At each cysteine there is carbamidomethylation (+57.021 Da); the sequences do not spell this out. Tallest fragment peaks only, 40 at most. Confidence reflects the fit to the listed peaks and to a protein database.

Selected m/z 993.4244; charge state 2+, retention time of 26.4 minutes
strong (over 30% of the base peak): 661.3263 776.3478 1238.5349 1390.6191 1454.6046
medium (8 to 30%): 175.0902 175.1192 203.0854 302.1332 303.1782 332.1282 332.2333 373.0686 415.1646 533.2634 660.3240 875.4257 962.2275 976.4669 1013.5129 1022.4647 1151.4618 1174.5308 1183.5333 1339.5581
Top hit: MAETVDTSEM[+15.9949]VN[+0.9840]GATEQR
Match confidence: 99%
PTMs: oxidation on M10 and deamidation on N12
Error: -0.6 ppm
Intensity explained: 82%
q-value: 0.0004
Protein: Spectrin beta chain, non-erythrocytic 1 (SPTBN1, Q01082)
Protein's organism: Homo sapiens
Neutral mass: 1984.834 Da
Peak assignments:
y1 175.1192
y2 303.1782
y4 533.2634
y6 661.3263
y7 776.3478
y8 875.4257
y9 1022.4647
y11 1238.5349
y13 1454.6046
b2 203.0854
b3 332.1282
y11-CH4SO 1174.5308
y13-CH4SO 1390.6191
b4-H2O 415.1646
a2 175.0902
internal-AET 302.1332

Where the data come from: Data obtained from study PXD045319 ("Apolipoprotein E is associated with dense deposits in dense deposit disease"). The sample analysed here came from Homo sapiens. Sample details: material: laser-microdissected glomeruli (FFPE kidney biopsy); clinical group: C3 glomerulonephritis. Protein cleavage by trypsin.